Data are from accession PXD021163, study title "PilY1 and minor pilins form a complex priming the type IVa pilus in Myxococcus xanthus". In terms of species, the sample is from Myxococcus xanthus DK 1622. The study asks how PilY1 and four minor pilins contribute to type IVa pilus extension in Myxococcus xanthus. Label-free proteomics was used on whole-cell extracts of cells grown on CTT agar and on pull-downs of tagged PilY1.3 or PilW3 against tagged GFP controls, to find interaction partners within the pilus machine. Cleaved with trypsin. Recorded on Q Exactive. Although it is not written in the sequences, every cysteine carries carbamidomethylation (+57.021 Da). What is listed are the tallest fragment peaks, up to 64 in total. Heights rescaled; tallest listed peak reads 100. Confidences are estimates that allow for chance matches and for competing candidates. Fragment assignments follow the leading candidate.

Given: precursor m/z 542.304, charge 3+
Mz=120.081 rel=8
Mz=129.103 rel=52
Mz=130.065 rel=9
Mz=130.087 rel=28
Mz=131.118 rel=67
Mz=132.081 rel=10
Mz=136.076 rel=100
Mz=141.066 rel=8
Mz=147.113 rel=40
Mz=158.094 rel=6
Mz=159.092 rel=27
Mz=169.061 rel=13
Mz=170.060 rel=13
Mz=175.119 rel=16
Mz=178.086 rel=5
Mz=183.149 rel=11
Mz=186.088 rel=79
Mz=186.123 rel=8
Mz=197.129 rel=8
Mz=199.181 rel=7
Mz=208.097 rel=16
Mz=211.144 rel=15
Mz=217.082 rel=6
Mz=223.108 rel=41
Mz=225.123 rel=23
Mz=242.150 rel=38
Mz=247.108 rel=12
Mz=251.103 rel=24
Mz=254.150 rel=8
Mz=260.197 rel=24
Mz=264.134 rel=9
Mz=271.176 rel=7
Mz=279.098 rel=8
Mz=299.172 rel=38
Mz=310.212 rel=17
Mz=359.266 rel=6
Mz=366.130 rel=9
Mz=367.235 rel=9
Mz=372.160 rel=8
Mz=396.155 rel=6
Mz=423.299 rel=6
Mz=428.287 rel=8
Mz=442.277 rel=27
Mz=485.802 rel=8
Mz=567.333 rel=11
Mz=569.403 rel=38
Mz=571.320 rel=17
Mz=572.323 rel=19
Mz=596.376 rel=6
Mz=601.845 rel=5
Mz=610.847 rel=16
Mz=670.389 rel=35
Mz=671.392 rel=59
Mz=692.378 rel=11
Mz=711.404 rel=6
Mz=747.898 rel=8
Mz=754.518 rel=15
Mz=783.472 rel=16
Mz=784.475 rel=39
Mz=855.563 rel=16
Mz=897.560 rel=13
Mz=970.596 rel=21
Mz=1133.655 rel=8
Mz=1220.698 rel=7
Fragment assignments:
y1-H2O 129.103
y1-NH3 130.087
imm. Y 136.076
y1 147.113
b2-NH3 225.123
b2 242.150
y2 260.197
internal-PLV 310.212
y3 359.266
internal-SYD 366.130
internal-PLVI 423.299
y8++ 428.287
y9++ 485.802
y10++ 567.333
y5 569.403
y11-H2O++ 601.845
y11++ 610.847
y12++ 692.378
y13-NH3++ 747.898
y7 754.518
y8 855.563
y9 970.596
y10 1133.655
y11 1220.698
Best candidate: LQYSYDTGKPLVIK
Confidence in the match: near certain, 99%
Chemical formula: C76H121N17O22; Calculated monoisotopic mass: 1623.8872 Da; Matched intensity: 41%; Bonds covered: 10 of 13; Measured neutral mass: 1623.890 Da; Residues the ladder does not order: L1-Q2, G8-K9, P10-L11